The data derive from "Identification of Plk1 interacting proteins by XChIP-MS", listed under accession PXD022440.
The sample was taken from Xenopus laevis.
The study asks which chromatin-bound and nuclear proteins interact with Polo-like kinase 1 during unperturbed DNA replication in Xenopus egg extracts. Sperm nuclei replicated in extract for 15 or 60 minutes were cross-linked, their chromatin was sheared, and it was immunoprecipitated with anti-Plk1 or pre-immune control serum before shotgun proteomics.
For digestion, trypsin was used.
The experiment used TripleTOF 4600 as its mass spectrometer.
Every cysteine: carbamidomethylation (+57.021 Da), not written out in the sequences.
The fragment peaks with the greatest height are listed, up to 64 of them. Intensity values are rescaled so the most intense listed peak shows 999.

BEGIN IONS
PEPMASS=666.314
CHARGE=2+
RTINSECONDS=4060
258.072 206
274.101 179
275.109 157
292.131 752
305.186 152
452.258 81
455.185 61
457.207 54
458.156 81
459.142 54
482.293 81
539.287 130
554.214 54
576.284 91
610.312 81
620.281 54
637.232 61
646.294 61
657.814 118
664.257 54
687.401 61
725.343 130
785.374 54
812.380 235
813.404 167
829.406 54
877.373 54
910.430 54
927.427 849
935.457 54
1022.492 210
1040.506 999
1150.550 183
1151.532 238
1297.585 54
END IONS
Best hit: YQIDSDASFSAK - almost certain
Monoisotopic mass: 1330.6041 Da | Bonds covered: 8 of 11 | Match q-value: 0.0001 | Neutral mass: 1330.613 Da | Residues whose order the peaks leave open: Y1-Q2, S10-K12
Assigned peaks:
| m/z | ion |
|---|---|
| 275.109 | b_2-NH3 |
| 292.131 | b_2 |
| 305.186 | y_3 |
| 452.258 | y_4 |
| 539.287 | y_5 |
| 610.312 | y_6 |
| 725.343 | y_7 |
| 812.380 | y_8 |
| 927.427 | y_9 |
| 1022.492 | y_10-H2O |
| 1040.506 | y_10 |
| 1150.550 | y_11-H2O |
| 1151.532 | y_11-NH3 |